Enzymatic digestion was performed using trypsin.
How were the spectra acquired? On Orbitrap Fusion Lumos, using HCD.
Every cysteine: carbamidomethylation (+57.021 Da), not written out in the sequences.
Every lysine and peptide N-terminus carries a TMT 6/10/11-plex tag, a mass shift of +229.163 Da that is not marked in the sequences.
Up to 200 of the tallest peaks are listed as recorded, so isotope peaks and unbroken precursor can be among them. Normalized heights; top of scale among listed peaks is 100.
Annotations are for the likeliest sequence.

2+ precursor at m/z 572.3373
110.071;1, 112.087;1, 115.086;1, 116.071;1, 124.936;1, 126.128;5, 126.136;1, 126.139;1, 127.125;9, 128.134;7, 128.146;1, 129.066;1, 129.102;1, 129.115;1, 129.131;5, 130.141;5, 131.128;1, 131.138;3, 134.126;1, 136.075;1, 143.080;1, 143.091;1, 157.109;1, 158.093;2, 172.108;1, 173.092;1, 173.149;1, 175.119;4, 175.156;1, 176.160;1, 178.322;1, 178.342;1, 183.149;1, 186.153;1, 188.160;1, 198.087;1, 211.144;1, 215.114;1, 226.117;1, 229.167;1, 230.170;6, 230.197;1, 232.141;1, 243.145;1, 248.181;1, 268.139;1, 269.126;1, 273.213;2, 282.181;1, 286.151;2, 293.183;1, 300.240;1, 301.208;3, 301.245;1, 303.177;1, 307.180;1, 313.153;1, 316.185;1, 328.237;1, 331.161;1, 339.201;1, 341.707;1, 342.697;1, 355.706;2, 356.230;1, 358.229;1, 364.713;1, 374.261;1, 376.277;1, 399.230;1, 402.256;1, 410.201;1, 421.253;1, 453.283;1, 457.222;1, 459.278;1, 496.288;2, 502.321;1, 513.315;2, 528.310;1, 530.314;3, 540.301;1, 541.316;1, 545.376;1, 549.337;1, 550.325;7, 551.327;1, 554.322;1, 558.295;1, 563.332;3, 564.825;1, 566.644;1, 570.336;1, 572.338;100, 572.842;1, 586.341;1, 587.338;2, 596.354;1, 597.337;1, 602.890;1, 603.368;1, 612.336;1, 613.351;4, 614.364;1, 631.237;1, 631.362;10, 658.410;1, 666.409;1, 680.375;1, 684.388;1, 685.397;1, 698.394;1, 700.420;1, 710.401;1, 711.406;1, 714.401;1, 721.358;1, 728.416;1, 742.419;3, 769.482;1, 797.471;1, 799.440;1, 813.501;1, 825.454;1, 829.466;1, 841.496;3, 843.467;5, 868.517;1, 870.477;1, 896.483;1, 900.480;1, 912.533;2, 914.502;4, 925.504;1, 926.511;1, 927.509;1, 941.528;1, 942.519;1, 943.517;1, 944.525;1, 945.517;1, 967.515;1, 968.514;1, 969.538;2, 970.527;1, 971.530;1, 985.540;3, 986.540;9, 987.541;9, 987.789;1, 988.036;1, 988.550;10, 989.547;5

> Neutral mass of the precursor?
That works out to 1142.660 Da: (m/z − 1.00728) × 2.

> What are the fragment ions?
- 175.119: y1 +R
- 232.141: y2 +G
- 303.177: y3 +A
- 513.315: y5 +PI
- 614.364: y6 +T
- 685.397: y7 +A
- 742.419: y8 +G
- 843.467: y9 +T
- 301.208: b1 +A
- 402.256: b2 +T
- 459.278: b3 +G
- 530.314: b4 +A
- 631.362: b5 +T
- 728.416: b6 +P
- 841.496: b7 +I
- 912.533: b8 +A
- 157.109: y1-H2O
- 158.093: y1-NH3
- 215.114: y2-NH3
- 286.151: y3-NH3
- 399.230: y4-NH3
- 496.288: y5-NH3
- 596.354: y6-H2O
- 597.337: y6-NH3
- 825.454: y9-H2O
- 613.351: b5-H2O
- 710.401: b6-H2O
- 273.213: a1
- 374.261: a2
- 502.321: a4
- 603.368: a5
- 700.420: a6
- 813.501: a7
- 563.332: prec-H2O++
- 572.338: prec++
- 129.066: internal GA
- 173.092: internal AT
- 183.149: internal PI-CO
- 211.144: internal PI
- 282.181: internal PIA
- 331.161: internal TGAT
- 339.201: internal PIAG
- 112.087: immonium R-NH3
- 129.115: immonium R
- 230.170: intact tag
- 126.128: reporter ion
- 126.136: reporter ion
- 127.125: reporter ion
- 128.134: reporter ion
- 129.131: reporter ion
- 130.141: reporter ion
- 131.138: reporter ion
- 572.842: prec++ iso1
- 711.406: b6-H2O iso1

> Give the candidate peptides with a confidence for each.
{"ATGATPIAGR": "secure, 99%"}

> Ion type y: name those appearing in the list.
y1, y2, y3, y5, y6, y7, y8 and y9.

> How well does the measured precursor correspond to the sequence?
theoretical_mz=572.3378; error=-0.9 ppm.